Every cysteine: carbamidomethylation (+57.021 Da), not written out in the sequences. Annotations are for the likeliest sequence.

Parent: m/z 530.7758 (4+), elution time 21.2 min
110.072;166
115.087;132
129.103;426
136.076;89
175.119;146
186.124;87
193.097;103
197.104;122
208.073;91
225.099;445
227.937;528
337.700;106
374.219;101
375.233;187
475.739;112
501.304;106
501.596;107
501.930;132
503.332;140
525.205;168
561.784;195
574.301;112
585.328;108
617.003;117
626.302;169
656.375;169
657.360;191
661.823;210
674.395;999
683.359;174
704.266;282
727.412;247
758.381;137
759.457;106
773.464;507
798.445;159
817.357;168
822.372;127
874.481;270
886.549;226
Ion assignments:
175.119 y1 +R
374.219 y4 +AAG
574.301 y6 +EA
822.372 y8 +TM(ox)
475.739 y9^2 +K
561.784 y11^2 +AT
626.302 y12^2 +E
661.823 y13^2 +A
585.328 b6
656.375 b7 +A
727.412 b8 +A
798.445 b9 +A
758.381 y8-CH4SO
Shortlist:
1) KAVQSAAAAAEATKTM(ox)EAAAGR	99%
Calculated mass: 2119.0692 Da; Intensity explained: 24%; Precursor neutral mass: 2119.074 Da; Order not shown by the fragments: K1-A6, A12-T13, T15-M16, E17-A18, A19-G21

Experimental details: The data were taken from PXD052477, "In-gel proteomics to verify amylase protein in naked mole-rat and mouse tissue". Species listed for the study: Mus musculus and Heterocephalus glaber. Digestion was done with trypsin. Mass spectrometer: Orbitrap Exploris 480. Fragmentation method: HCD.